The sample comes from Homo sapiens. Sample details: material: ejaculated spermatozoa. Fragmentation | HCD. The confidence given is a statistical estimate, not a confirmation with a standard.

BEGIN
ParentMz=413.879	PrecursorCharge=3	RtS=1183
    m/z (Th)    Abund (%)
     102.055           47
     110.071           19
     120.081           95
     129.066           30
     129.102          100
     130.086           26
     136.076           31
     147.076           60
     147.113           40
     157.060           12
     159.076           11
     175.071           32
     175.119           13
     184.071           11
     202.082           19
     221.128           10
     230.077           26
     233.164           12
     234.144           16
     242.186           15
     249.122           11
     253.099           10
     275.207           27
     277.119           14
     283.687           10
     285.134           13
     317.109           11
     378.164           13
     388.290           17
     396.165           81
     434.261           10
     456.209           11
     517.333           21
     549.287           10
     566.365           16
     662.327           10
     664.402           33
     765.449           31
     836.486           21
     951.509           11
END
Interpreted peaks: {"imm. E": 102.055, "imm. F": 120.081, "y1-H2O": 129.102, "y1-NH3": 130.086, "a2": 147.076, "y1": 147.113, "b2-H2O": 157.060, "b2": 175.071, "internal SN-H2O": 184.071, "internal SN": 202.082, "internal TF-CO": 221.128, "internal ND": 230.077, "internal IK": 242.186, "internal TF": 249.122, "y2": 275.207, "internal FE": 277.119, "internal SND": 317.109, "internal TFE": 378.164, "y3": 388.290, "y4": 517.333, "y5": 664.402, "y6": 765.449, "y7": 836.486, "y8": 951.509}
Match: SSNDATFEIKK (prob. 99%)
Monoisotopic mass: 1238.6143 Da | Intensity explained: 70% | Source protein: Pyruvate dehydrogenase E1 component subunit alpha, testis-specific form, mitochondrial (PDHA2, P29803) | Protein positions: 28-38 | Organism: Homo sapiens | Precursor neutral mass: 1238.615 Da